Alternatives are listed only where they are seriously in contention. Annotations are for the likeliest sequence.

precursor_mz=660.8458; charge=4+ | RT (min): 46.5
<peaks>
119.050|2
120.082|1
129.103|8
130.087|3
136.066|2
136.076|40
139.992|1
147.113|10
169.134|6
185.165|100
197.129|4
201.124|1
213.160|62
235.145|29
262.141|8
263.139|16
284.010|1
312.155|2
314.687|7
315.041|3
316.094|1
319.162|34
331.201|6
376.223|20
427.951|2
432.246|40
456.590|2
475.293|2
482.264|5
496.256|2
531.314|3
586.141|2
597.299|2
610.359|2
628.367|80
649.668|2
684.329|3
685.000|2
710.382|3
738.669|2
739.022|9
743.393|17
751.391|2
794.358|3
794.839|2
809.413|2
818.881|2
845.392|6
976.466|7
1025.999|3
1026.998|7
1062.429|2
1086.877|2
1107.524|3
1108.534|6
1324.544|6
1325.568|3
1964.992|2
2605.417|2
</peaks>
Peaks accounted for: 147.113 is y1 +K | 262.141 is y2 +D | 319.162 is y3 +G | 432.246 is y4 +L | 531.314 is y5 +V | 628.367 is y6 +P | 314.687 is y6²⁺ | 743.393 is y7 +D | 710.382 is y18³⁺ | 129.103 is y1-H2O | 130.087 is y1-NH3 | 610.359 is y6-H2O | 169.134 is int PV-CO | 185.165 is int LV-CO | 197.129 is int PV | 213.160 is int LV | 235.145 is int VY-CO | 263.139 is int VY | 312.155 is int DPV | 376.223 is int LVY | 475.293 is int LVYV | 482.264 is int PVLGD | 136.076 is imm. Y
First choice: [Acetyl]-VQELKQQNPRLVYVC[Carbamidomethyl]DPVLGDK
Confidence: 90%
Chemical formula: C116H190N32O36S
Calculated monoisotopic mass: 2639.3741 Da
Backbone bonds with an ion: 8 of 21
Order not fixed by the main ion series: V1-L4, K5-C15

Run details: Taxon: Homo sapiens. Precursors were fragmented using HCD.